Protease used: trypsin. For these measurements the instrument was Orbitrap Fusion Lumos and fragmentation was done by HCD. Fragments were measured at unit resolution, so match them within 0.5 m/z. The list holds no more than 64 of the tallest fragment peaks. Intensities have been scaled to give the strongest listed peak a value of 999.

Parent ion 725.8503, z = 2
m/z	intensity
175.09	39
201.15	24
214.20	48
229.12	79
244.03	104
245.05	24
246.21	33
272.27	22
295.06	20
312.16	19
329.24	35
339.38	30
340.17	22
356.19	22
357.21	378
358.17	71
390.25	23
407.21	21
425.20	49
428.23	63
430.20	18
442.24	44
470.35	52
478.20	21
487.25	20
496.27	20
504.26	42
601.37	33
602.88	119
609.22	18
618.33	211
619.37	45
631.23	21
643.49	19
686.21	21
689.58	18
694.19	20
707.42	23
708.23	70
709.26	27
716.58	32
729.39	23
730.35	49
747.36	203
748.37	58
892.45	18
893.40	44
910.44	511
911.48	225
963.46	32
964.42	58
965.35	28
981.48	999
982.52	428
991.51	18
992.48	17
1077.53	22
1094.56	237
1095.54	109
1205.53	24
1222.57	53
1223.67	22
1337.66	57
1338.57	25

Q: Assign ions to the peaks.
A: 175.09 (y1); 201.15 (a2); 229.12 (b2); 272.27 (y2-NH3); 329.24 (a3); 357.21 (b3); 358.17 (b3 M+1); 390.25 (y3); 442.24 (a4); 470.35 (b4); 487.25 (y4-NH3); 504.26 (y4); 601.37 (y5-NH3); 602.88 (y10-H2O++); 618.33 (y5); 619.37 (y5 M+1); 729.39 (y6-H2O); 730.35 (y6-NH3); 747.36 (y6); 748.37 (y6 M+1); 892.45 (y7-H2O); 893.40 (y7-NH3); 910.44 (y7); 911.48 (y7 M+1); 963.46 (y8-H2O); 964.42 (y8-NH3); 965.35 (y8-NH3 M+1); 981.48 (y8); 982.52 (y8 M+1); 1077.53 (y9-NH3); 1094.56 (y9); 1095.54 (y9 M+1); 1205.53 (y10-NH3); 1222.57 (y10); 1223.67 (y10 M+1); 1337.66 (y11); 1338.57 (y11 M+1)

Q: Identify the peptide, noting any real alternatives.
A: IDQIAYENNTNR (high)

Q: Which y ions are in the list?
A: y1, y3, y4, y5, y6, y7, y8, y9, y10 and y11.

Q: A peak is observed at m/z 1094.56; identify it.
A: m/z 1094.56 is identified as y9, representing the last 9 residues (IAYENNTNR), charge 1+.

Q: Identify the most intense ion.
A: m/z 981.48 is y8: the last 8 residues (AYENNTNR), charge 1+.